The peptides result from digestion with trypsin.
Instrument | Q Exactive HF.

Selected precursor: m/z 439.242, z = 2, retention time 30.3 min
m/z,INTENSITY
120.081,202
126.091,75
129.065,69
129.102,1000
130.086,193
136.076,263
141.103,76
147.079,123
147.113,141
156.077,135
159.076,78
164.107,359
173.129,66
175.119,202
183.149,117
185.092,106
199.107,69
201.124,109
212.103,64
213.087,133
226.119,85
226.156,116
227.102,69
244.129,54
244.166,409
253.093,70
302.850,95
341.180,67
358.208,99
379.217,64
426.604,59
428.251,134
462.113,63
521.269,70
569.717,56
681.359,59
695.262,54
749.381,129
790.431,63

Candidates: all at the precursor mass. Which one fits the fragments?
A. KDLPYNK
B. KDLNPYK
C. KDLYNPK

C, which is KDLYNPK.

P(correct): 99%
Interpreted peaks:
  129.102 y1-H2O
  130.086 y1-NH3
  136.076 immonium Y
  147.113 y1
  226.119 b2-H2O
  226.156 y2-H2O
  227.102 b2-NH3
  244.129 b2
  244.166 y2
  341.180 y3-NH3
  358.208 y3
  521.269 y4
  749.381 y6